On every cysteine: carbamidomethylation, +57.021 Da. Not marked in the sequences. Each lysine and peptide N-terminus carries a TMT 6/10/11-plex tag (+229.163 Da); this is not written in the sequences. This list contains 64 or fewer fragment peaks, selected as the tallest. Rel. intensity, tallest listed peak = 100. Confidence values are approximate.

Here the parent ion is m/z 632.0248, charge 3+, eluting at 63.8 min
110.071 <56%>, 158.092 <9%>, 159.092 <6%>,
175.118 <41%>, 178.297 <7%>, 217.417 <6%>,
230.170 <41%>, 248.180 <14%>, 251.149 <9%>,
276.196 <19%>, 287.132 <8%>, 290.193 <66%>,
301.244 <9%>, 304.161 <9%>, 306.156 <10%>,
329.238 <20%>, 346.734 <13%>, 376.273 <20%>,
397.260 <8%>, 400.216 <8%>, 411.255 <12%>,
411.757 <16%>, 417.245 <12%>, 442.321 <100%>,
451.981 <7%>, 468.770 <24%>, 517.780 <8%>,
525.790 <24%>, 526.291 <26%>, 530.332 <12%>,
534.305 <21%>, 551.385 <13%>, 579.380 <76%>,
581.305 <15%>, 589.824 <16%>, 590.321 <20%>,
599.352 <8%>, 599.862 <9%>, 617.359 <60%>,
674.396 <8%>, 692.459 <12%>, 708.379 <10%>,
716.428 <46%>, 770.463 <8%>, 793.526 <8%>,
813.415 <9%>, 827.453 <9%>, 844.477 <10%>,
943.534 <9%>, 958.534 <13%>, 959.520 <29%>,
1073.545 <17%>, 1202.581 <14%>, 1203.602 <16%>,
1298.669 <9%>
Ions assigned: 175.12 y1, 304.16 y2, 417.25 y3, 530.33 y4, 617.36 y5, 716.43 y6, 844.48 y7, 958.53 y8, 1073.55 y9, 1202.58 y10, 329.24 b1, 442.32 b2, 579.38 b3, 290.19 b3^2, 692.46 b4, 346.73 b4^2, 411.26 b5^2, 468.77 b6^2, 525.79 b7^2, 589.82 b8^2, 158.09 y1-NH3, 287.13 y2-NH3, 400.22 y3-NH3, 599.35 y5-H2O, 827.45 y7-NH3, 1298.67 y11-NH3, 581.31 b8-NH3^2, 301.24 a1, 551.39 a3, 251.15 LH internal, 110.07 imm(H), 230.17 cleaved tag, 526.29 b7^2 M+1, 590.32 b8^2 M+1
Sequence: VLHLEDNQVSIIER
Confidence in the match: 99%
PTMs: only the fixed ones; Chemical formula: C80[13C]4H141N22[15N]O26; Theoretical neutral mass: 1893.0523 Da; Precursor error: +0.2 ppm; Share of listed intensity explained: 77%; Protein: Slit homolog 3 protein (Slit3, Q9WVB4); Species: Mus musculus; Precursor neutral mass: 1893.053 Da; Order taken from the database: none

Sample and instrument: Species listed for the study: Homo sapiens and Mus musculus. Lysis, reduction/alkylation, SP3 trypsin digestion, TMT isobaric labelling, pooling, offline high pH reversed-phase fractionation; nanoLC C18 with DDA on Orbitrap Fusion Lumos, positive mode. Recorded for this sample: method: TMT isobaric labelling, high pH reversed-phase fractionation, nanoLC-MS/MS DDA; fraction: fraction 11. Protease for the digest: trypsin. Precursors were fragmented using HCD.